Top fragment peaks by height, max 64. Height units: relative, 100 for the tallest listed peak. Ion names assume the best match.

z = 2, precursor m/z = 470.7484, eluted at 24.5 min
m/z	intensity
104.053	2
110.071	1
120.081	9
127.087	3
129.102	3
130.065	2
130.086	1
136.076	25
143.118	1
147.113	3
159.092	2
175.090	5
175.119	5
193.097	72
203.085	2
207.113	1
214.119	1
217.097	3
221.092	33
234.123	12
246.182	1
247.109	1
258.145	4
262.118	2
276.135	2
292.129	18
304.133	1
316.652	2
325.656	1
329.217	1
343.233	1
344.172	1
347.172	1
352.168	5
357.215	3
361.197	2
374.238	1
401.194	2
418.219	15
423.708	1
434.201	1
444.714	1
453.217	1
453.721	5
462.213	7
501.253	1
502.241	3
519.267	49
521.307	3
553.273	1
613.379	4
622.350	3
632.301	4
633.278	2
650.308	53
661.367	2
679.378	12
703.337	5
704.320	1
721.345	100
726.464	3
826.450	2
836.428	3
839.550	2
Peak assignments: 147.113 y1+ +K | 246.182 y2+ +V | 374.238 y3+ +Q | 521.307 y4+ +F | 622.350 y5+ +T | 679.378 y6+ +G | 826.450 y7+ +F | 262.118 b2+ +NF | 129.102 y1-H2O+ | 130.086 y1-NH3+ | 357.215 y3-NH3+ | 661.367 y6-H2O+ | 234.123 a2+ | 120.081 imm. F
What it could be:
* NFGTFQVK, probability 0.90
Chemical formula: C44H65N11O12
Calculated monoisotopic mass: 939.4814 Da
Explained intensity: 11%
Neutral mass: 939.482 Da
Stretches of unproven order: none
Another precursor seems to contribute: GYAMTGWR (2+, m/z 471.22): 175.119 y1+ | 221.092 b2+ | 292.129 b3+ | 361.197 y2+ | 418.219 y3+ | 519.267 y4+ | 650.308 y5+ | 721.345 y6+

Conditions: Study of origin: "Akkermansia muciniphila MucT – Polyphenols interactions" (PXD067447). The sample derives from Akkermansia muciniphila ATCC BAA-835. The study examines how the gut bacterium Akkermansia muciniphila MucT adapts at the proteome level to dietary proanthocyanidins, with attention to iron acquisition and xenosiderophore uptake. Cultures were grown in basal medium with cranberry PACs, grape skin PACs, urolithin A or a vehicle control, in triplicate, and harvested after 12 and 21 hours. Experimental condition: strain: MucT (ATCC BAA-835); material: cells; medium: basal medium; treatment: vehicle control; time: 12 h. Protease for the digest: trypsin. Fragment spectra were generated by HCD and measured on Orbitrap Exploris 480.